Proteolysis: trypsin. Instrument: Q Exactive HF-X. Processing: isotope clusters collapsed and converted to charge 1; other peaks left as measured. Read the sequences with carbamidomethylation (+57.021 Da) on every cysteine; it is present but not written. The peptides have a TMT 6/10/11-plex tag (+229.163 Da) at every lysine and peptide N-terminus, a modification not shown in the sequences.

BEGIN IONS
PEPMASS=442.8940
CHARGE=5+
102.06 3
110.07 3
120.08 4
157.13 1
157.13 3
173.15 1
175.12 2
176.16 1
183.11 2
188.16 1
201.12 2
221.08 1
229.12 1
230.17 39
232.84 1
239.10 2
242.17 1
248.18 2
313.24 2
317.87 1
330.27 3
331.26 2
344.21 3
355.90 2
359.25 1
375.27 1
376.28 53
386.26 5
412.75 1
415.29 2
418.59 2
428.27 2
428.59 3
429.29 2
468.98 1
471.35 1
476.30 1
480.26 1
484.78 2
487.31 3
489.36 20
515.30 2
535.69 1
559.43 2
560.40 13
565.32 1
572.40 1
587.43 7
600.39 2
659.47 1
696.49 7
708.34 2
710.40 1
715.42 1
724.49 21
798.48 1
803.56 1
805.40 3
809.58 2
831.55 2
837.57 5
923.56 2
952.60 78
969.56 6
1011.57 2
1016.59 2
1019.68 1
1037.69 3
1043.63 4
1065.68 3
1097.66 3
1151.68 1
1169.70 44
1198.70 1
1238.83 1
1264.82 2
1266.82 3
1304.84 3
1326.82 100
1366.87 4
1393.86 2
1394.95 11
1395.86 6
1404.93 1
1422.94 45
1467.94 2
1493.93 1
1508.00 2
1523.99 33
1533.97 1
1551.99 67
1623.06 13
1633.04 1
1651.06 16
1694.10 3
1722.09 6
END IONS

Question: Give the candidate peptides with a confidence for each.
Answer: KHLDLKEVAIK 99%

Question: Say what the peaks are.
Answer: b(4) = 952.60; b(7) = 1551.99; y(1) = 376.28; b(6) = 1422.94; tag ion = 230.17; a(7) = 1523.99; b(2) = 724.49; y(2) = 489.36; b(8) = 1651.06; a(8) = 1623.06; y(3) = 560.40; a(6) = 1394.95; a(2) = 696.49; b(1) = 587.43; b(9) = 1722.09; b(3) = 837.57; b(5) = 1065.68; a(9) = 1694.10; a(5) = 1037.69; Imm-E = 102.06; Imm-H = 110.07; int(KE) = 487.31; a(1) = 559.43; int(LKE) = 600.39; b(5)(3+) = 355.90; a(3) = 809.58; int(LD-CO) = 201.12; int(LD) = 229.12; y(4) = 659.47; b(2)(3+) = 242.17; int(DLKE) = 715.42; y(2)-H2O = 471.35; y(1)-NH3 = 359.25; b(6)-H2O = 1404.93; b(7)-H2O = 1533.97; b(8)-H2O = 1633.04

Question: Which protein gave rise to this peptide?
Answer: Atlastin-2 (ATL2, Q8NHH9), residues 417 to 427.

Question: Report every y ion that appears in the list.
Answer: y1, y2, y3 and y4.